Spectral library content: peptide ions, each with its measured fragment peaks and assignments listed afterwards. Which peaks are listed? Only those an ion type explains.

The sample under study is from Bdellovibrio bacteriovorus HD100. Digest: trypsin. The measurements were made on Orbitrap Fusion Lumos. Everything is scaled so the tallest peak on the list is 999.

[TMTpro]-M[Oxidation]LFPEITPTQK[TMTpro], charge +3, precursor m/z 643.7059
120.081	180	imm F
199.107	203	int(TP)
215.139	38	int(IT)
227.102	292	int(PE)
230.113	27	int(TQ)
281.679	61	y2-NH3++
290.193	37	y2++
305.214	90	whole tag
312.192	53	int(ITP)
340.186	103	int(PEI)
340.716	60	y3++
380.238	55	y4-H2O++
389.242	369	y4++
439.766	83	y5++
441.234	64	int(PEIT)
451.320	520	y1
452.249	283	b1
501.335	149	b2-CH4SO
537.339	89	a2
561.364	33	y2-H2O
562.352	144	y2-NH3
565.333	612	b2
579.378	405	y2
648.403	354	b3-CH4SO
662.415	38	y3-H2O
680.425	342	y3
684.407	146	a3
712.401	999	b3
759.467	58	y4-H2O
777.478	773	y4
874.498	179	b5-CH4SO
878.525	121	y5
910.498	60	a5
938.496	492	b5
987.584	47	b6-CH4SO
991.603	17	y6
1023.590	22	a6
1051.583	93	b6
1088.632	42	b7-CH4SO
1134.616	16	b7-H2O
1152.626	50	b7
How sure: 99%

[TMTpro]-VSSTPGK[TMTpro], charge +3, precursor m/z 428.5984
303.200	525	y3++
305.214	125	whole tag
376.288	83	a1
404.283	305	b1
451.319	195	y1
463.319	27	a2
473.304	68	b2-H2O
491.315	256	b2
508.341	999	y2
550.352	72	a3
560.336	345	b3-H2O
578.346	292	b3
605.394	346	y3
651.400	115	a4
661.384	87	b4-H2O
679.394	138	b4
How sure: 99%

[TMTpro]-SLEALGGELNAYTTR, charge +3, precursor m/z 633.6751
136.075	128	imm Y
187.071	128	int(GE)
201.087	20	int(EA)
228.134	35	int(LN)
243.133	15	int(LE)
244.092	133	int(GGE)
276.166	45	y2
305.214	32	whole tag
357.176	35	int(ELN)
377.213	95	y3
392.246	97	b1
505.329	158	b2
540.276	171	y4
606.375	49	a3
611.313	178	y5
677.414	72	a4
687.398	61	b4-H2O
705.408	999	b4
708.330	51	y6-NH3
725.355	403	y6
818.493	154	b5
821.413	19	y7-NH3
838.438	233	y7
875.515	71	b6
932.536	57	b7
950.462	14	y8-NH3
967.482	60	y8
1024.504	140	y9
1061.576	93	b8
1063.519	23	y10-H2O
1064.499	55	y10-NH3
1081.524	441	y10
1194.612	29	y11
1265.650	10	y12
How sure: 99%

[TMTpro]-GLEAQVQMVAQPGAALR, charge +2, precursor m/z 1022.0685
305.214	280	whole tag
362.236	832	b1
475.320	428	b2
567.325	374	y6-NH3
584.349	999	y6
604.360	843	b3
675.403	576	b4
712.407	440	y7
783.447	769	y8
803.456	615	b5
882.520	471	y9
902.516	365	b6
1013.561	672	y10
1030.590	472	b7
1141.607	573	y11
1260.690	418	b9
How sure: 99%

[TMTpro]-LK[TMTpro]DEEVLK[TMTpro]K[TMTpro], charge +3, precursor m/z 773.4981
305.215	384	whole tag
390.304	138	a1
418.299	487	b1
442.317	200	y2++
451.319	999	y1
483.319	167	b3++
498.856	253	y3++
612.359	440	b5++
661.894	239	b6++
767.496	210	precursor-H2O+++
883.624	486	y2
934.590	658	b8++
951.096	292	y8++
965.630	568	b3
996.708	329	y3
1195.726	206	a5
1223.719	204	b5
1322.776	253	b6
1353.870	354	y6
1435.870	256	b7
How sure: 95%